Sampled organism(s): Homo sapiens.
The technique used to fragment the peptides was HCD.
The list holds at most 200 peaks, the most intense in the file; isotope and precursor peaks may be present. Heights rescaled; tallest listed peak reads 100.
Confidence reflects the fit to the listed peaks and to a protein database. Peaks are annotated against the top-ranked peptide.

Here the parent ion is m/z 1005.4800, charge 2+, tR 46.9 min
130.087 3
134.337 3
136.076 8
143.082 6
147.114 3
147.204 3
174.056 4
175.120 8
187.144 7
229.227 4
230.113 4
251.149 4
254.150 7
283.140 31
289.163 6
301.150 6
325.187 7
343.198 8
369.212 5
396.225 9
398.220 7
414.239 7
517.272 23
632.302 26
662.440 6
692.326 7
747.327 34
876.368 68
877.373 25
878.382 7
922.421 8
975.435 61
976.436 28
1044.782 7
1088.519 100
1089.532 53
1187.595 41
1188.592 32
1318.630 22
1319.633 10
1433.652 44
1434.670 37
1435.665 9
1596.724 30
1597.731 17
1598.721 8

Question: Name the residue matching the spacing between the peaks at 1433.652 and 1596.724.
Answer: Peak-to-peak difference 163.072; matches tyrosine (Y), residue mass 163.063.

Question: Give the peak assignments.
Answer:
175.120 y1 +R
289.163 y2 +N
517.272 y4 +EV
632.302 y5 +D
747.327 y6 +D
876.368 y7 +E
975.435 y8 +V
1088.519 y9 +L
1187.595 y10 +V
1318.630 y11 +M
1433.652 y12 +D
1596.724 y13 +Y
143.082 b2 +AA
343.198 b4 +LS
414.239 b5 +A
692.326 b7 +YD
922.421 b9 +MV
325.187 b4-H2O
396.225 b5-H2O
136.076 immonium Y
877.373 y7 isotope
878.382 y7 2nd isotope
976.436 y8 isotope
1188.592 y10 isotope
1319.633 y11 isotope
1597.731 y13 isotope
1598.721 y13 2nd isotope

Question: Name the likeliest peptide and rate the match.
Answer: AALSAYDMVLVEDDEVNR, 0.99

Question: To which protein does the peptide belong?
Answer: Guanine nucleotide-binding protein G(t) subunit alpha-1 (GNAT1, P11488), residues 221 to 238; it is shared, with other genes numbering 1.

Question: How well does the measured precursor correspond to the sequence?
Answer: That is an error of +2.1 ppm, since the calculated m/z is 1005.4779.